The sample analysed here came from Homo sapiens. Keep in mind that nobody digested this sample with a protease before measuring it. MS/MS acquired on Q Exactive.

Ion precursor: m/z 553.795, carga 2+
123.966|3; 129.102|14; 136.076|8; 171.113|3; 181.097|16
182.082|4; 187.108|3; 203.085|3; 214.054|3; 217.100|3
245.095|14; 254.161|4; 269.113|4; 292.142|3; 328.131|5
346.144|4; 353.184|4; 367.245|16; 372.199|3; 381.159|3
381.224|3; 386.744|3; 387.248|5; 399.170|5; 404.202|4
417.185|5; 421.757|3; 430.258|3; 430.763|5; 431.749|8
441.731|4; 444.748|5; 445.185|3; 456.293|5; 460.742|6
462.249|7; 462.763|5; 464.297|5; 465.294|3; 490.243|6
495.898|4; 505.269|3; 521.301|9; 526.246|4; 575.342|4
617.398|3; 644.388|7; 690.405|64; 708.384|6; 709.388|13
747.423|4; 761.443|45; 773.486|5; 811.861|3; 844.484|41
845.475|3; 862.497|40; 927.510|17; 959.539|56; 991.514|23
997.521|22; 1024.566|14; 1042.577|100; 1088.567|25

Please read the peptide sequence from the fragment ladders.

The uncharged mass of the precursor at m/z 553.795 (2+) is 1105.575 Da.

y ladder, starting at 19.018 for water plus a proton, read from the C-terminus:
y2 187.108: +168.090 = a gap that could be A + P
y4 456.293: +269.185 = a gap that could be L/I + R
y6 690.405: +234.112 = a gap that could be A + Y, or F + S, or H + P
y7 761.443: +71.038 = A
y8 862.497: +101.054 = T
y9 959.539: +97.042 = P
Whole peptide (MH+) minus the last y ion: 147.04 = M(+15.99)

We read the b series from the N-terminus, starting from a proton (1.007):
b2 245.095: +244.088 = a gap that could be D + E, or M(+15.99) + P
b3 346.144: +101.049 = T
b ion 991.514: +645.370 = a gap (residues unknown)
Between the last b ion and the whole peptide (MH+ - H2O): 97.06 = P

Between the cleavages of b 991.514 and y 187.108, by the precursor mass: 71.03 = A

Putting the steps together: M[Oxidation]PTA<234.112><269.185>AP. This is not a full sequence.

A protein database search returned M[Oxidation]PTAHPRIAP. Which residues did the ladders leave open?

The gap of 234.112 is HP, calculated 234.112.
The gap of 269.185 is RI, calculated 269.185.
The whole peptide comes to 1105.570 Da, against 1105.575 measured.

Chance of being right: 95%
Fragment matches:
- y2, 187.108
- y4, 456.293
- y6, 690.405
- y7, 761.443
- y7^2, 381.224
- y8, 862.497
- y8^2, 431.749
- y9, 959.539
- b2, 245.095
- b3, 346.144
- b7^2, 404.202
- b8^2, 460.742
- b9, 991.514
- y8-18, 844.484
- b2-64, 181.097
- b3-18, 328.131
- b4-64, 353.184
- b4-18, 399.170
- b5-64, 490.243
- b9-64, 927.510
- a2, 217.100
- int. PR, 254.161
- int. PRI, 367.245